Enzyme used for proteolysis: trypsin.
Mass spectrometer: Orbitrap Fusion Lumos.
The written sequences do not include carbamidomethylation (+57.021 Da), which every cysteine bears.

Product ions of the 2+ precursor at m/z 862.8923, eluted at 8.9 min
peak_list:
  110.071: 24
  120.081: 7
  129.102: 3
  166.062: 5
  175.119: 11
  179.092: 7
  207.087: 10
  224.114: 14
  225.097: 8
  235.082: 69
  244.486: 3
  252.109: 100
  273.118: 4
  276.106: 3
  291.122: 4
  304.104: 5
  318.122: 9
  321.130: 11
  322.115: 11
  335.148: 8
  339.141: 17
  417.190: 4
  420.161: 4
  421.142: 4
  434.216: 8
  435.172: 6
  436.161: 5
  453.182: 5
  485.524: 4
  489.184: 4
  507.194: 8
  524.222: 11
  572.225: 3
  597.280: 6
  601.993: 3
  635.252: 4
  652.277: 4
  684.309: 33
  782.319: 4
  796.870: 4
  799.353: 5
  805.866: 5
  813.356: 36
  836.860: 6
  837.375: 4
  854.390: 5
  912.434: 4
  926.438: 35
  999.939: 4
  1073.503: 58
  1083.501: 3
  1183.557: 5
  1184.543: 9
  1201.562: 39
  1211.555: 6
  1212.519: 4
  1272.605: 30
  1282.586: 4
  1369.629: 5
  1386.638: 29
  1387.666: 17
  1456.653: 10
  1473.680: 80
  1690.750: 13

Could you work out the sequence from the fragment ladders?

Given a precursor m/z of 862.8923 and a charge of 2+, the neutral mass equals 1723.770 Da.

Here is the y series, read from the C-terminus and starting from water plus a proton (19.018):
y1 175.119: +156.101 = R
y2 335.148: +160.029 = C(+57.02)
y3 434.216: +99.068 = V
y4 597.280: +163.064 = Y
y5 684.309: +87.029 = S
y6 813.356: +129.047 = E
y7 926.438: +113.082 = L/I
y8 1073.503: +147.065 = F
y9 1201.562: +128.059 = Q
y10 1272.605: +71.043 = A
y11 1386.638: +114.033 = N
y12 1473.680: +87.042 = S
The whole peptide (MH+) lies 251.10 above the last y ion, matching a gap consistent with H + N

We read the b series from the N-terminus, starting from a proton (1.007):
b2 252.109: +251.102 = a gap consistent with H + N
b3 339.141: +87.032 = S
b4 453.182: +114.041 = N
b5 524.222: +71.040 = A
b6 652.277: +128.055 = Q
b7 799.353: +147.076 = F
b8 912.434: +113.081 = L/I

From these steps alone: [251.102 Da]SNAQFLESYVCR. Read L as L or I.

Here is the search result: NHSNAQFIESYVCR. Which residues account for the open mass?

251.102 Da is NH, whose residues add up to 251.102.
The peptide's calculated mass is 1723.774 Da.

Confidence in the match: near certain, 99%
Explained peaks: 252.109 b2, 1473.680 y12, 235.082 b2-NH3, 1073.503 y8, 1201.562 y9, 813.356 y6, 926.438 y7, 684.309 y5, 1272.605 y10, 1386.638 y11, 110.071 H immonium, 339.141 b3, 224.114 a2, 322.115 b3-NH3, 175.119 y1, 524.222 b5, 321.130 b3-H2O, 1456.653 y12-NH3, 207.087 internal HS-H2O, 318.122 y2-NH3, 1184.543 y9-NH3, 335.148 y2, 225.097 internal HS, 507.194 b5-NH3, 434.216 y3, 120.081 F immonium, 435.172 b4-H2O, 597.280 y4, 453.182 b4, 1183.557 y9-H2O, 1369.629 y11-NH3, 436.161 b4-NH3, 805.866 y13²⁺, 799.353 b7, 854.390 p-NH3²⁺, 417.190 y3-NH3, 635.252 b6-NH3, 652.277 b6, 912.434 b8, 796.870 y13-H2O²⁺, 782.319 b7-NH3, 273.118 internal SNA